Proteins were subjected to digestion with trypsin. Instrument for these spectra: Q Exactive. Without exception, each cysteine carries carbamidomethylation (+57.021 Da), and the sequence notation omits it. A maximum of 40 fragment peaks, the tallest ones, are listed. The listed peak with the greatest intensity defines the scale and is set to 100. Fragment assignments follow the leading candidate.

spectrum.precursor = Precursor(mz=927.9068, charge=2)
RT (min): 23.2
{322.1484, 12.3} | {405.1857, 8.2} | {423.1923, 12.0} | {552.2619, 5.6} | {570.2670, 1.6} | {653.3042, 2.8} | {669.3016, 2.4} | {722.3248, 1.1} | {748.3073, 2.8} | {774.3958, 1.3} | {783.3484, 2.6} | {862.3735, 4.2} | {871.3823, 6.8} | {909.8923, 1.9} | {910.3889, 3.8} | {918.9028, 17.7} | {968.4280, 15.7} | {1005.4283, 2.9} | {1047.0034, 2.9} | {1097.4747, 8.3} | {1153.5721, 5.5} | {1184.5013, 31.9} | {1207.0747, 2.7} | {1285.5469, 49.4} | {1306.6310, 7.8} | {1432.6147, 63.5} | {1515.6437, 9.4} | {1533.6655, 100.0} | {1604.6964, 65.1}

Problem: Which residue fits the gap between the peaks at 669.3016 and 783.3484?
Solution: Gap: 114.0468 | Match: asparagine (N) | Residue mass: 114.0429

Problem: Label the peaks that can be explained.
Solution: 669.3016 = y5+; 783.3484 = y6+ +N; 968.4280 = y8+ +GQ; 1097.4747 = y9+ +E; 1184.5013 = y10+ +S; 1285.5469 = y11+ +T; 1432.6147 = y12+ +F; 1533.6655 = y13+ +T; 1604.6964 = y14+ +A; 871.3823 = y15++ +H; 322.1484 = b3+ +(ac)-AHA; 570.2670 = b5+ +TF; 862.3735 = y15-H2O++; 405.1857 = b4-H2O+; 552.2619 = b5-H2O+; 653.3042 = b6-H2O+; 918.9028 = parent-H2O++

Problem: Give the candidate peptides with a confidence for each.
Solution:
1. (ac)-AHATFTSEGQNMESFR [99%]

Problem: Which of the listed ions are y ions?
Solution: y5, y6, y8, y9, y10, y11, y12, y13, y14 and y15.

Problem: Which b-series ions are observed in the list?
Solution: b3 and b5.

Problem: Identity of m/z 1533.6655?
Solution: mz=1533.6655; ion=y13+; description=the last 13 residues (TFTSEGQNMESFR), charge 1+

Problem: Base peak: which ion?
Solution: The peak at m/z 1533.6655 is assigned to y13+, which represents the last 13 residues (TFTSEGQNMESFR), charge 1+.